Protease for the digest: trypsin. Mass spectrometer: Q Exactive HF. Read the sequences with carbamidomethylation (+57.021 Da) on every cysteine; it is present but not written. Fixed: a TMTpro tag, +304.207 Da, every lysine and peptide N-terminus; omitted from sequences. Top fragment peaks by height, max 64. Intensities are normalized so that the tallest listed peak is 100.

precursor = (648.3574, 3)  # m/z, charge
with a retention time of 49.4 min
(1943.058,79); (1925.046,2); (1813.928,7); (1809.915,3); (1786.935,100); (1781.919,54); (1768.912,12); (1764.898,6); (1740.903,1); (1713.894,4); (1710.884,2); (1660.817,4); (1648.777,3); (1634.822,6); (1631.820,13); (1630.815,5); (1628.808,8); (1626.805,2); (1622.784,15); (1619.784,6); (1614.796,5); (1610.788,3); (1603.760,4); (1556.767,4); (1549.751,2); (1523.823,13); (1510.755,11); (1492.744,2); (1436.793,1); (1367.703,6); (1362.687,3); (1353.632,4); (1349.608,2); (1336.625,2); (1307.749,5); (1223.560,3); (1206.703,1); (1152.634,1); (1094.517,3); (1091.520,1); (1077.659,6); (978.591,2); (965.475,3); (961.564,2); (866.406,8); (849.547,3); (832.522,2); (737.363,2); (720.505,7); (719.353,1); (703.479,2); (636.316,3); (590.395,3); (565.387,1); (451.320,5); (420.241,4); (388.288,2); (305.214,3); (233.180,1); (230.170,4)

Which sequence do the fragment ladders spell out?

For the precursor at m/z 648.3574 in charge state 3+, the neutral mass is 1942.050 Da.

The y series goes from the C-terminus, and its starting value is water plus a proton (19.018):
y1 451.320: +432.302 = K(+304.21)
y3 720.505: +269.185 = tentatively L/I + R, order unknown
y4 849.547: +129.042 = E
y5 978.591: +129.044 = E
y6 1077.659: +99.068 = V
y7 1206.703: +129.044 = E
y8 1307.749: +101.046 = T
y9 1436.793: +129.044 = E
y10 1523.823: +87.030 = S
From: last y ion; to: whole peptide (MH+); difference: 419.23 = D with the terminal +304.21

Series: b; read from: N-terminus; start: a proton (1.007):
b1 420.241: +419.234 = D with the terminal +304.21
b3 636.316: +216.075 = tentatively D + T, or E + S, order unknown
b4 737.363: +101.047 = T
b5 866.406: +129.043 = E
b6 965.475: +99.069 = V
b7 1094.517: +129.042 = E
b8 1223.560: +129.043 = E
b10 1492.744: +269.184 = tentatively L/I + R, order unknown
Mass difference, last b ion to MH+ minus H2O: 432.30 = K(+304.21)

Together the steps give DSETEVEE<269.184>K, with each open stretch written as its mass.

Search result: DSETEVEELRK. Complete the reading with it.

LR weighs 269.185, for the gap of 269.184.
Total: 1942.050 Da calculated, 1942.050 Da from the precursor.

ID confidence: 99%
Annotated peaks:
- y1, 451.320
- y3, 720.505
- y4, 849.547
- y5, 978.591
- y6, 1077.659
- y7, 1206.703
- y8, 1307.749
- y9, 1436.793
- y10, 1523.823
- b1, 420.241
- b3, 636.316
- b4, 737.363
- b5, 866.406
- b6, 965.475
- b7, 1094.517
- b8, 1223.560
- b10, 1492.744
- y2-NH3, 590.395
- y3-NH3, 703.479
- y4-NH3, 832.522
- y5-NH3, 961.564
- b4-H2O, 719.353
- precursor, 1943.058
- intact tag, 305.214